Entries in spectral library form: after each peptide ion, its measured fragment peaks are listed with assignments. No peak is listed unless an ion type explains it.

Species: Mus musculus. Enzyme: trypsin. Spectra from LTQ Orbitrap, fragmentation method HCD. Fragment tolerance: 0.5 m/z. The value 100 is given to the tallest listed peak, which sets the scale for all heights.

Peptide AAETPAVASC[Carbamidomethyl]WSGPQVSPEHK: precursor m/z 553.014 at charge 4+
m=143.19;h=34 [b2] m=147.07;h=25 [y1] m=159.07;h=83 [imm W] m=266.14;h=25 [y2-H2O] m=284.15;h=64 [y2] m=461.46;h=95 [y8++] m=510.28;h=86 [y4] m=511.17;h=27 [y4 isotope]
m=523.22;h=41 [b6-H2O] m=533.29;h=53 [y10++] m=541.37;h=68 [b6] m=597.36;h=100 [y5] m=598.27;h=30 [y5 isotope] m=640.32;h=56 [b7] m=696.35;h=53 [y6] m=706.25;h=22 [y12++]
m=749.76;h=26 [y13++] m=921.45;h=39 [y8] m=978.59;h=66 [y9] m=979.48;h=32 [y9 isotope] m=1065.55;h=56 [y10]
Confidence in the match: 99%